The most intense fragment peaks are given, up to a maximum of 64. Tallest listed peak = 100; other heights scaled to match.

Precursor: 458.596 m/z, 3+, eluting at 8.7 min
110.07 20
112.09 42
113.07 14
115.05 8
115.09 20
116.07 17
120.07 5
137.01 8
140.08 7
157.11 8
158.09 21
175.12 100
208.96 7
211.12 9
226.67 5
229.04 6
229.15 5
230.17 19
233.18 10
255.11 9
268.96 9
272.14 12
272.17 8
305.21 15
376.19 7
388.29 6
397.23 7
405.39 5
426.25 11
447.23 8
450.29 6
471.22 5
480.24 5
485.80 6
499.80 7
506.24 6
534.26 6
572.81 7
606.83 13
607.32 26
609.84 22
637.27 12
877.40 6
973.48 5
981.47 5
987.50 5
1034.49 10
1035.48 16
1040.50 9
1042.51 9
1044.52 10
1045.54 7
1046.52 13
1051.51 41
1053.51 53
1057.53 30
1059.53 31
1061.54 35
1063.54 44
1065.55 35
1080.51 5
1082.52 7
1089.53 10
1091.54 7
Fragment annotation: 175.12 [y(1)], 112.09 [imm. R-NH3], 158.09 [y(1)-NH3], 305.21 [whole tag], 272.14 [y(2)-NH3], 637.27 [y(6)], 447.23 [y(4)], 157.11 [y(1)-H2O], 499.80 [b(4)(2+)], 376.19 [y(3)], 534.26 [y(5)]
Matches:
  [TMTpro]-K[TMTpro]CSASNR | 99%
Elemental formula: C44[13C]14H102N14[15N]4O17S
Intensity explained: 25%
Bond coverage: 5 of 6
Protein: Small ribosomal subunit protein eS21 (RPS21, P63220)
Species: Homo sapiens
Measured neutral mass: 1372.766 Da

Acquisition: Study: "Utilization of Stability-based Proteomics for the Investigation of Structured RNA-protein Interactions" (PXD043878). Species of origin: Homo sapiens. Sample conditions: strain: LNCaP; material: nuclear lysate. Enzyme used for proteolysis: trypsin. Instrument: Orbitrap Exploris 480 (fragmentation by HCD).